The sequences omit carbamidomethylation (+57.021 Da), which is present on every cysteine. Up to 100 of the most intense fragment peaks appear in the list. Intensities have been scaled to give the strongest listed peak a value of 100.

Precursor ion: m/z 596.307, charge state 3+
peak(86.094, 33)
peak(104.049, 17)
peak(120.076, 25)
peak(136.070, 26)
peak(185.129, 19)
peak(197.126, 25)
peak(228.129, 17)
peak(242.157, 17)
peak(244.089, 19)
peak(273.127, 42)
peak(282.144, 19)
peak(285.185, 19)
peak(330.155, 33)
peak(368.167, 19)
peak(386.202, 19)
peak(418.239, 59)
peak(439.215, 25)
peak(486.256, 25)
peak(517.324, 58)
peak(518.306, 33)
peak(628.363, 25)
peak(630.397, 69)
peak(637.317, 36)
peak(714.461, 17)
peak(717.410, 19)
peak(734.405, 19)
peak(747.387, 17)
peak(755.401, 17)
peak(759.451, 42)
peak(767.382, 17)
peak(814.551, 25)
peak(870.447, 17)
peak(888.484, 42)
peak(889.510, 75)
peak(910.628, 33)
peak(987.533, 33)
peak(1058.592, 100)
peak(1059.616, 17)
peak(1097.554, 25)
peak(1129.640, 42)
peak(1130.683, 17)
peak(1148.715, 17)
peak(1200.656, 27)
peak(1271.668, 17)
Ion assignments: [(418.239, "y4"), (630.397, "y6"), (759.451, "y7"), (888.484, "y8"), (987.533, "y9"), (1058.592, "y10"), (1129.640, "y11"), (1200.656, "y12"), (273.127, "b2"), (330.155, "b3"), (86.094, "imm. L/I")]
Possible sequences:
  (ac)-MVGGEAAAAVEELVSGVR - 0.99
PTMs: acetylation on the N-terminus | Elemental formula: C75H127N21O27S | Calculated mass: 1785.8931 Da | Intensity explained: 40% | Bond coverage: 10 of 17 | From protein: CDKN2AIP N-terminal-like protein (CDKN2AIPNL, Q96HQ2) | Taxon: Homo sapiens | Precursor neutral mass: 1785.899 Da

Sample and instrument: Derived from Homo sapiens. Sample conditions: material: induced pluripotent stem cells; strain: 32R1-P32. The enzyme used for digestion was trypsin. The mass spectrometer used for acquisition was TripleTOF 5600.